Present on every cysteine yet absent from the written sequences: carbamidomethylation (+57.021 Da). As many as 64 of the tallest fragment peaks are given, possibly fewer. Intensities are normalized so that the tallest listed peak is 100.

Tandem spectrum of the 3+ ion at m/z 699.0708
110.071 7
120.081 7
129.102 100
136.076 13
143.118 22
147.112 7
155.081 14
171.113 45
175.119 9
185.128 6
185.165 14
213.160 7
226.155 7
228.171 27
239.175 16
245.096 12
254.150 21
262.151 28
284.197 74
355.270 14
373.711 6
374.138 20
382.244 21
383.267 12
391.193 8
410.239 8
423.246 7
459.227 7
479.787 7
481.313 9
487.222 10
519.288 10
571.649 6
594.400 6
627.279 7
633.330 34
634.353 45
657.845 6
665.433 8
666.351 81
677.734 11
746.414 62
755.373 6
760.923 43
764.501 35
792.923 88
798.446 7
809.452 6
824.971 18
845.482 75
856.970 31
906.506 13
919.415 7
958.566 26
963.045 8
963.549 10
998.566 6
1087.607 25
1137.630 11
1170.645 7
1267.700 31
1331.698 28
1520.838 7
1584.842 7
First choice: VAIVKPGVPM(+15.99)EIVLNKESR (confident, 99%)
Elemental formula: C93H163N25O27S | Calculated mass: 2094.1871 Da | Explained intensity: 84% | Backbone bonds with an ion: 16 of 18 | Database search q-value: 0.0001 | Taxon: Homo sapiens | Precursor neutral mass: 2094.191 Da | Residues the ladder does not order: P6-G7, P9-M10
Fragment matches: 143.118: a2, 155.081: PG internal, 171.113: b2, 175.119: y1, 185.128: AI internal, 185.165: IV-CO internal, 213.160: IV internal, 226.155: KP internal, 228.171: VK internal, 245.096: PM(+15.99) internal, 254.150: PGV internal, 262.151: y2, 284.197: b3, 355.270: a4, 373.711: y6^2+, 374.138: PM(+15.99)E internal, 382.244: VKPG internal, 383.267: b4, 391.193: y3, 423.246: y7^2+, 479.787: y8^2+, 487.222: PM(+15.99)EI internal, 519.288: y4, 627.279: PGVPM(+15.99)E internal, 633.330: y5, 634.353: y11-CH4SO^2+, 657.845: y11-NH3^2+, 665.433: b7, 666.351: y11^2+, 677.734: precursor-CH4SO^3+, 746.414: y6, 760.923: y14-CH4SO^2+, 764.501: b8, 792.923: y14^2+, 824.971: y15-CH4SO^2+, 845.482: y7, 856.970: y15^2+, 906.506: y16^2+, 958.566: y8, 963.045: y17^2+, 963.549: y17^2+ isotope, 998.566: y18^2+, 1087.607: y9, 1137.630: b11, 1170.645: y10-CH4SO, 1267.700: y11-CH4SO, 1331.698: y11, 1520.838: y14-CH4SO, 1584.842: y14

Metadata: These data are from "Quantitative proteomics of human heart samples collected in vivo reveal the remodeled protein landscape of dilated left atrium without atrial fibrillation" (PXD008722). Organism(s): Homo sapiens. Sample details: material: right atrium biopsy; clinical group: mitral valve regurgitation; fraction: 2. Proteolytic enzyme: trypsin. How were the spectra acquired? On Q Exactive, using HCD.